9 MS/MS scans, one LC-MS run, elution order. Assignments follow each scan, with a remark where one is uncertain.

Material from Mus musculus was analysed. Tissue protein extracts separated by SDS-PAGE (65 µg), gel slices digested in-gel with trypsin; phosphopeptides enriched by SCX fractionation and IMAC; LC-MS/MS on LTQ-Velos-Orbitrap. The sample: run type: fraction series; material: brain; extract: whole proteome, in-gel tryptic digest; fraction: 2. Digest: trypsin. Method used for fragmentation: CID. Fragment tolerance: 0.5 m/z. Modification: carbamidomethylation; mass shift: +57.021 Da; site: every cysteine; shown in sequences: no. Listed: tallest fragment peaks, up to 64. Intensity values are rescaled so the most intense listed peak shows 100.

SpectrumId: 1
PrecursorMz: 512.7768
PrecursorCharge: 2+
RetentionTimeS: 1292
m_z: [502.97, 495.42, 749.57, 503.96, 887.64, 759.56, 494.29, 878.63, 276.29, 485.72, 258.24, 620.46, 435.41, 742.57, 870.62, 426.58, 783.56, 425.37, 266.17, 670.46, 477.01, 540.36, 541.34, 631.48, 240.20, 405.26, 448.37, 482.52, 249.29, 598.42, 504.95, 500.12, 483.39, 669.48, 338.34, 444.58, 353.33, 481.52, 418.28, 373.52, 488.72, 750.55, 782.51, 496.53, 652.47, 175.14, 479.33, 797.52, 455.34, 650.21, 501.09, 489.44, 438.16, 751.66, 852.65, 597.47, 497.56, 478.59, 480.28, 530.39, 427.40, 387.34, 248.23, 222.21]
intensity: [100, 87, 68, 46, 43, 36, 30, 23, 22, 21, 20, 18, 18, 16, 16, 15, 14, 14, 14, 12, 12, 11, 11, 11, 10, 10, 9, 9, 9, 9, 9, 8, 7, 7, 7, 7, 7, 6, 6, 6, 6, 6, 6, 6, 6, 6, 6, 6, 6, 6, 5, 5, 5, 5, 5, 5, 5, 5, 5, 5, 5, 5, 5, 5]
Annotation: 276.29 y(2), 405.26 y(3), 631.48 y(5), 759.56 y(6), 887.64 y(7), 266.17 b(2), 620.46 b(5), 749.57 b(6), 878.63 b(7), 258.24 y(2)-H2O, 387.34 y(3)-H2O, 870.62 y(7)-NH3, 248.23 b(2)-H2O, 249.29 b(2)-NH3, 489.44 b(4)-H2O, 750.55 b(6) isotope
Proposed sequence: HQQLLEEK (fairly high, 85%); or other (very low, 15%)
Neutral mass: 1023.539 Da

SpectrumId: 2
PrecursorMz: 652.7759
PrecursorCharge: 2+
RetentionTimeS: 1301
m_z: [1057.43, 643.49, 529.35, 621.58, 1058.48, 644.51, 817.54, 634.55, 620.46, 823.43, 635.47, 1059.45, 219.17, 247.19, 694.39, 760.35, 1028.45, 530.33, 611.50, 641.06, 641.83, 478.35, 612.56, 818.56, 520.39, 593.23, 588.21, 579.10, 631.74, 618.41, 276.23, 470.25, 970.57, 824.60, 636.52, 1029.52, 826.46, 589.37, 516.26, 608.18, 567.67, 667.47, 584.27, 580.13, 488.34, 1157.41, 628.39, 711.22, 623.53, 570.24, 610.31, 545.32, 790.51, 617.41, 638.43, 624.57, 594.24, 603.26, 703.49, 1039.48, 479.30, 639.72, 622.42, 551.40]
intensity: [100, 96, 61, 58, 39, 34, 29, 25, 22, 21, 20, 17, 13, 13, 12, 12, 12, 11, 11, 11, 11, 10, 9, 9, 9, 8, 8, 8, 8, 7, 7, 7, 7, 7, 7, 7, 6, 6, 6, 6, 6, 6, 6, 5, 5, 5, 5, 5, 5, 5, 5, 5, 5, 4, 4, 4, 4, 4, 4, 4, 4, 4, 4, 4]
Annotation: none made
Proposed sequence: no confident match
Neutral mass: 1303.537 Da

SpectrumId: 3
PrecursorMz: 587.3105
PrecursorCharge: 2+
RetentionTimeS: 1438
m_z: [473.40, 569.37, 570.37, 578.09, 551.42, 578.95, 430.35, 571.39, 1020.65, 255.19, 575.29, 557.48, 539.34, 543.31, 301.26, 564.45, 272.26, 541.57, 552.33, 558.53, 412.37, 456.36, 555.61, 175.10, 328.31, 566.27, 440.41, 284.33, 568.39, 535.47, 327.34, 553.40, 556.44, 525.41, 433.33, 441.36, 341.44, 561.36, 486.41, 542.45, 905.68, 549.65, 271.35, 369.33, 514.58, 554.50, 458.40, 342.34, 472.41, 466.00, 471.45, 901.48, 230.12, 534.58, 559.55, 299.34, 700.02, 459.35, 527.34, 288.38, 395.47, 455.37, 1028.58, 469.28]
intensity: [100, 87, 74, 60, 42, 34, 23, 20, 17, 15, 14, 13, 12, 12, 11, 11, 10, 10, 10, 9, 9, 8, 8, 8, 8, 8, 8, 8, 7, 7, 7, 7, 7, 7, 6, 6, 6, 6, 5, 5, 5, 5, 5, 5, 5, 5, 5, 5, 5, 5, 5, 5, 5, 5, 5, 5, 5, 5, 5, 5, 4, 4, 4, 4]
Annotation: none made
Proposed sequence: unassigned
Neutral mass: 1172.606 Da

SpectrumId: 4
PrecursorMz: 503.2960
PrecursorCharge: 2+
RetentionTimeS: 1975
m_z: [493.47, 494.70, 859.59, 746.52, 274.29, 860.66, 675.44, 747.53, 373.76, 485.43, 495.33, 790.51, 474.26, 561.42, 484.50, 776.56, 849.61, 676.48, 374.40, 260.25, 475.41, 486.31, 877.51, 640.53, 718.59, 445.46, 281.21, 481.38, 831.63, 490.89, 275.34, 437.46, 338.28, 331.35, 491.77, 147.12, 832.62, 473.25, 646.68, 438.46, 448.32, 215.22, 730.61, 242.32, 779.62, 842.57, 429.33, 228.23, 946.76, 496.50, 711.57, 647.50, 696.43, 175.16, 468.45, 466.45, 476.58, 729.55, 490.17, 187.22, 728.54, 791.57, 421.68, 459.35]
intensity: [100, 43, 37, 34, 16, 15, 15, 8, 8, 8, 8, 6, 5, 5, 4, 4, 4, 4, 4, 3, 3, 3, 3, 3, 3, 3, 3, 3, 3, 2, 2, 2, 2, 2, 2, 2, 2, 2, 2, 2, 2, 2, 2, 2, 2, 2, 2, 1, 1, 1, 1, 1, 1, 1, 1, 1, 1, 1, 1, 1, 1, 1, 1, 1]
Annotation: none made
Proposed sequence: no peptide assigned
Neutral mass: 1004.577 Da

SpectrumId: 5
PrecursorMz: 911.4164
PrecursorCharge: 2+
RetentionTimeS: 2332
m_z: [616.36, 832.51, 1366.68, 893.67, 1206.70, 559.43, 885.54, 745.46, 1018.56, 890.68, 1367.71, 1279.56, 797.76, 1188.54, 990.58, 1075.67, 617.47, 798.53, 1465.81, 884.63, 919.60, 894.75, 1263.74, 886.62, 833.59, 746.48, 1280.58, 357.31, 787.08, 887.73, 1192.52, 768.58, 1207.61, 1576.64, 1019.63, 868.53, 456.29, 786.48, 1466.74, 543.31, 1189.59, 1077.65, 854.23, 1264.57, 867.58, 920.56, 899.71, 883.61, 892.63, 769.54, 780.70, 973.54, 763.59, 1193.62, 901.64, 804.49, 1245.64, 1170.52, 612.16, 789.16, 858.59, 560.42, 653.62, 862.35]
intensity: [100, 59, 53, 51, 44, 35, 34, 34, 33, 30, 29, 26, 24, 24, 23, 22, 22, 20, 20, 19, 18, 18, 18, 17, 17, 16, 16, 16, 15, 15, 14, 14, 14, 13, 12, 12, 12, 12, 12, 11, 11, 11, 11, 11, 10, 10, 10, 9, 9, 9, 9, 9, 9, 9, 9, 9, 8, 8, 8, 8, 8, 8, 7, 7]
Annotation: 653.62 y(6), 768.58 y(7), 1018.56 y(9), 1075.67 y(10), 1188.54 y(11), 1245.64 y(12), 797.76 y(16) 2+, 854.23 y(17) 2+, 804.49 b(9), 559.43 b(6)-H2O, 616.36 b(7)-H2O, 786.48 b(9)-H2O, 560.42 b(6)-H2O isotope, 617.47 b(7)-H2O isotope, 1019.63 y(9) isotope, 1189.59 y(11) isotope
Proposed sequence: DLSSSSGLGLHDSSSNMK (fairly high, 90%)
Neutral mass: 1820.818 Da

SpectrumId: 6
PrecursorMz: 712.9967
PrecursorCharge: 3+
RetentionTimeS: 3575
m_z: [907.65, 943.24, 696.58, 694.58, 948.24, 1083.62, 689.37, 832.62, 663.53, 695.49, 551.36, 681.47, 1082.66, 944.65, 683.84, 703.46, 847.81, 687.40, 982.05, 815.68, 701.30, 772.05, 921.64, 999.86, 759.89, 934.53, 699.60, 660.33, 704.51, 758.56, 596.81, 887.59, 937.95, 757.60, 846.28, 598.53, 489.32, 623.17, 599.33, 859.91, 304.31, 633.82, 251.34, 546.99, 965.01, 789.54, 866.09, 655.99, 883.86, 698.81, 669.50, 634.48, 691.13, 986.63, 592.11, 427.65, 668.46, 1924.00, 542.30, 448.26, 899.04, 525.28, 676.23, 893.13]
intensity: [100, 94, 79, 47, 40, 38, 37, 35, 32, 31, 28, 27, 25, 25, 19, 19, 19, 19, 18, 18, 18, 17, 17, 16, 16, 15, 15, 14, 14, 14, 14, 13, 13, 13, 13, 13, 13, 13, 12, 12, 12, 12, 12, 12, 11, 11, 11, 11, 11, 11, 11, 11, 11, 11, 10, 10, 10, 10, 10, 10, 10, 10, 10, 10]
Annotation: none made
Proposed sequence: no confident match
Neutral mass: 2135.968 Da

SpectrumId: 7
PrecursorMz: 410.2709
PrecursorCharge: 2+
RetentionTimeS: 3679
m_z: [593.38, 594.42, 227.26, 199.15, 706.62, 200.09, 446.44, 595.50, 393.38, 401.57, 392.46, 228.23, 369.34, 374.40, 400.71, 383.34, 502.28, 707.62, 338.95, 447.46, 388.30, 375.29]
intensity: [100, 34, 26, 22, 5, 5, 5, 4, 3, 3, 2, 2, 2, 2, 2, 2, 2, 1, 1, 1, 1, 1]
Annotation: 446.44 y(4), 593.38 y(5), 706.62 y(6), 227.26 b(2), 374.40 b(3), 199.15 a(2), 401.57 p-H2O 2+, 447.46 y(4) isotope, 594.42 y(5) isotope, 707.62 y(6) isotope
Proposed sequence: LLFSLVK (medium, 70%); or other (very low, 30%)
Neutral mass: 818.527 Da

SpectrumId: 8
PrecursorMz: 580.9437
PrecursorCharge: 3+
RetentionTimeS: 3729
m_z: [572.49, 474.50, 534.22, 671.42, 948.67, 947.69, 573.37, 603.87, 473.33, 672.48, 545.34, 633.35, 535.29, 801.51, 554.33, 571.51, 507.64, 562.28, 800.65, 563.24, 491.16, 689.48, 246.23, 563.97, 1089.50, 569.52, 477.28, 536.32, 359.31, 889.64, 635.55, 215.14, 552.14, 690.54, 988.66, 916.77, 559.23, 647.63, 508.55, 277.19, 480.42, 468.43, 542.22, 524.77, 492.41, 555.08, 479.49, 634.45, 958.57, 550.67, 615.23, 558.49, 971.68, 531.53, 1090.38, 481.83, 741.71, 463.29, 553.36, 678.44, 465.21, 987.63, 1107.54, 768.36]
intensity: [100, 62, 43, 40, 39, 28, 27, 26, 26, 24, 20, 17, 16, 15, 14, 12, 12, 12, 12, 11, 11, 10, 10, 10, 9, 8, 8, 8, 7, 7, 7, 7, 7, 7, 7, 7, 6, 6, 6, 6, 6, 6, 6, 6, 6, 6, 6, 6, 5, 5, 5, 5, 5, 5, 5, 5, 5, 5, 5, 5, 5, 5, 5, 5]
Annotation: 633.35 y(5), 768.36 b(7), 801.51 y(7)-H2O, 634.45 y(5) isotope
Proposed sequence: PGPSQWDGPEGPEFLK (very low, 25%); or FNSVSCSDPLVSSWR (very low, 15%); or other (low, 60%)
Different peptides fit this precursor.
Neutral mass: 1739.809 Da

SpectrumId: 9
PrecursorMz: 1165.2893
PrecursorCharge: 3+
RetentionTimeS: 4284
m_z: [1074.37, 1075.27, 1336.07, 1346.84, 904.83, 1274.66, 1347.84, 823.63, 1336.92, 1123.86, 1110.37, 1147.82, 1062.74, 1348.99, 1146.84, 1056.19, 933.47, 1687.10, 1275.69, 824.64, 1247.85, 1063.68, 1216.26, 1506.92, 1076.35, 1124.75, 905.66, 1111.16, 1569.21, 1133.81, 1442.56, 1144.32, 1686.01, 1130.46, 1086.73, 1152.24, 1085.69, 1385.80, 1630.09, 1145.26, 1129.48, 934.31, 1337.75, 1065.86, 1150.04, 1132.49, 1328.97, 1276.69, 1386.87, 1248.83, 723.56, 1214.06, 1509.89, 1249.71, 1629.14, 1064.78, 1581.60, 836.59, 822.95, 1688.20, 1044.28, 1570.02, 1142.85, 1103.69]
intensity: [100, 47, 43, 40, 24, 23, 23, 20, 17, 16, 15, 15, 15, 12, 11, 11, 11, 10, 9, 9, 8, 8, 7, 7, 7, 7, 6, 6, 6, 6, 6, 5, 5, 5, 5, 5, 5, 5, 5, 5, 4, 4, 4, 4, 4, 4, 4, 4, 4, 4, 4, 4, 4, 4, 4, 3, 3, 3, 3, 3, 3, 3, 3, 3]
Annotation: none made
Proposed sequence: unassigned
Neutral mass: 3492.846 Da